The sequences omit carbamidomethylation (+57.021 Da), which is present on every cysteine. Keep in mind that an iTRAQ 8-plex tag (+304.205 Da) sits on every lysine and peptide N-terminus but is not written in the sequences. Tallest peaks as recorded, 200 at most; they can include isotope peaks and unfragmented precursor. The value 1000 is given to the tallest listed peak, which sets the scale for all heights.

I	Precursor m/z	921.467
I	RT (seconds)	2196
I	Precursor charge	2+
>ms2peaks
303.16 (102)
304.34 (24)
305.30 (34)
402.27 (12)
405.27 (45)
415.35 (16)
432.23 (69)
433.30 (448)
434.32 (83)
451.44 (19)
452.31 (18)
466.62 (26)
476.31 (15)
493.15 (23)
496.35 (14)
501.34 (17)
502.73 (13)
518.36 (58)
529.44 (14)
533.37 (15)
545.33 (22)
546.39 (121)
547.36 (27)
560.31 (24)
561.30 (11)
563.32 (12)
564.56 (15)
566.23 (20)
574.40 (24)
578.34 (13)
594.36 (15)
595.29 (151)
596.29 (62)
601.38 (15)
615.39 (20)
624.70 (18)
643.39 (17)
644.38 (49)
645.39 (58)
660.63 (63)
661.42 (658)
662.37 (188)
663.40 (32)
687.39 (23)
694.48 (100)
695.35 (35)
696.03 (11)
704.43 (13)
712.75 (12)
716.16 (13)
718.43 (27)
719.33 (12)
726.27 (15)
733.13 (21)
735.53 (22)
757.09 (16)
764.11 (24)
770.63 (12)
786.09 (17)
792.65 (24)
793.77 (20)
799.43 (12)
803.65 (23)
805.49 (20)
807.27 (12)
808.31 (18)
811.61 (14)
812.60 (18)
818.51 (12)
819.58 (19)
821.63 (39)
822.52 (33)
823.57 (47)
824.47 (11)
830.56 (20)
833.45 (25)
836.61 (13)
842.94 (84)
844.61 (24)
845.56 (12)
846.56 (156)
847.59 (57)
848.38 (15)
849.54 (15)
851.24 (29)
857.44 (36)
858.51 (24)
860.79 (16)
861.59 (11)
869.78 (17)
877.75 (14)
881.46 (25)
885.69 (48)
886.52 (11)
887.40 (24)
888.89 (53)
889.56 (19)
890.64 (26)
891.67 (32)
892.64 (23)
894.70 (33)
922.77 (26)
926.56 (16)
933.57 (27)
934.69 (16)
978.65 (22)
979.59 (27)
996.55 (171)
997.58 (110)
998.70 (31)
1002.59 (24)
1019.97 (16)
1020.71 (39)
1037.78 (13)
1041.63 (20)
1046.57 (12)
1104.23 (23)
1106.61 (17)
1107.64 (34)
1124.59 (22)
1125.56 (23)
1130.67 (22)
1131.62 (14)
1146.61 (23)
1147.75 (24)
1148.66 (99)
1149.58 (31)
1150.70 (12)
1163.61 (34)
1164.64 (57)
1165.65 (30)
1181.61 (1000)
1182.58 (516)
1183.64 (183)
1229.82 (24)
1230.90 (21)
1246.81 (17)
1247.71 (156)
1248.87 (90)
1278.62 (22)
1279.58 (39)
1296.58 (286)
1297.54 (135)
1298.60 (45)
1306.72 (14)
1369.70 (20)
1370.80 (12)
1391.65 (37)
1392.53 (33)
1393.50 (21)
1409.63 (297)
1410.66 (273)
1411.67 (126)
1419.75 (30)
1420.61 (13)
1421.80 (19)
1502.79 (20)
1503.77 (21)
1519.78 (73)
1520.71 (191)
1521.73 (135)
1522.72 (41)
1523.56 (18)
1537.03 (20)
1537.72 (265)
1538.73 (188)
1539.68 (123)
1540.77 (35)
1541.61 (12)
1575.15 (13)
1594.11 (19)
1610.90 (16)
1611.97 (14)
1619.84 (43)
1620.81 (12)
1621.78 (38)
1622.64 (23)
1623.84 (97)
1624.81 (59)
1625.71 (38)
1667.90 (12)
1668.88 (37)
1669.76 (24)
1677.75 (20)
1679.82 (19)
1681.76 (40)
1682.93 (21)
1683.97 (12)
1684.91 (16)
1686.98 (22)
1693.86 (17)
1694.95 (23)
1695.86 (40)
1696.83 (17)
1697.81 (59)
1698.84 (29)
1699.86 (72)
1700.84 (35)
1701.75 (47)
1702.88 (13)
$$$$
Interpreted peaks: 303.16 is y3, 405.27 is a1, 432.23 is y4, 433.30 is b1, 434.32 is b1 M+1, 518.36 is a2, 546.39 is b2, 547.36 is b2 M+1, 595.29 is y5, 596.29 is y5 M+1, 644.38 is b3-NH3, 661.42 is b3, 662.37 is b3 M+1, 694.48 is y6, 695.35 is y6 M+1, 718.43 is b4, 719.33 is b4 M+1, 805.49 is y7-NH3, 846.56 is b5, 847.59 is b5 M+1, 933.57 is b6, 934.69 is b6 M+1, 996.55 is y9, 997.58 is y9 M+1, 1002.59 is b7-H2O, 1124.59 is y10, 1130.67 is b8-H2O, 1148.66 is b8, 1149.58 is b8 M+1, 1163.61 is y11-H2O, 1164.64 is y11-NH3, 1165.65 is y11-NH3 M+1, 1181.61 is y11, 1182.58 is y11 M+1, 1247.71 is b9, 1248.87 is b9 M+1, 1278.62 is y12-H2O, 1279.58 is y12-NH3, 1296.58 is y12, 1297.54 is y12 M+1, 1391.65 is y13-H2O, 1392.53 is y13-H2O M+1, 1409.63 is y13
Assignment: QLDGQSSQVYEAGR
Confidence: 0.99
Modifications: only the fixed ones; Theoretical neutral mass: 1840.9222 Da; Intensity explained: 53%; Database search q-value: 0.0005; Source protein: Zinc finger CCCH domain-containing protein 14 (Zc3h14, Q7TMD5); Location: 246-259; Stretches of unproven order: S7-Q8, A12-R14

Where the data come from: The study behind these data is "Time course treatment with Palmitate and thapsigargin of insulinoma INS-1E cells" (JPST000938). The sample analysed here came from Rattus rattus. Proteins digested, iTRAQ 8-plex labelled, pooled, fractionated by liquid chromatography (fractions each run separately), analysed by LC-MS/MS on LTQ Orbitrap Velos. Sample conditions: material: INS-1E insulinoma cells; strain: INS-1E. Digestion was done with trypsin. The mass spectrometer used was LTQ Orbitrap Velos, with CID as the fragmentation method. Fragment masses are of low resolution, good to about 0.5 m/z.